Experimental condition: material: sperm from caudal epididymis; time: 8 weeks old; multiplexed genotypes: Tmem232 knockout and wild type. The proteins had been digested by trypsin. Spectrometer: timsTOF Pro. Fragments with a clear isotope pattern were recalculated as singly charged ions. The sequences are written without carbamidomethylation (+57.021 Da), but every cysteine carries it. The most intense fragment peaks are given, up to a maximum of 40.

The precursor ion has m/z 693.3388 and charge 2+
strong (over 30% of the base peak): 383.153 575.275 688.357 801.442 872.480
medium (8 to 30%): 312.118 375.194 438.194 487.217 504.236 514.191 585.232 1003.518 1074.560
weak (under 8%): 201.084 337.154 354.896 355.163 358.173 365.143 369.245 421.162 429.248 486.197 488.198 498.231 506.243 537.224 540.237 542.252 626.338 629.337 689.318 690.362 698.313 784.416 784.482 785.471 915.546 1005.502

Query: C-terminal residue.
The residue is arginine (R).

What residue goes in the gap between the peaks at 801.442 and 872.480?
The two peaks differ by 71.038; this matches alanine (A), residue mass 71.037.

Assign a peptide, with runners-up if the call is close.
[Gln->pyro-Glu]-QAEAMALLAEAER
Probability: 0.99

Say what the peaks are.
internal AE: 201.084
b3: 312.118
y3-NH3: 358.173
b4-H2O: 365.143
internal ALLA: 369.245
y3: 375.194
b4: 383.153
internal MALL: 429.248
a5: 486.197
y4-NH3: 487.217
y4: 504.236
b5: 514.191
y5: 575.275
b6: 585.232
y6: 688.357
b7: 698.313
y7-NH3: 784.416
y7: 801.442
y8: 872.480
y9: 1003.518
y10: 1074.560

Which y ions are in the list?
y3, y4, y5, y6, y7, y8, y9 and y10.

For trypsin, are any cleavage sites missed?
No.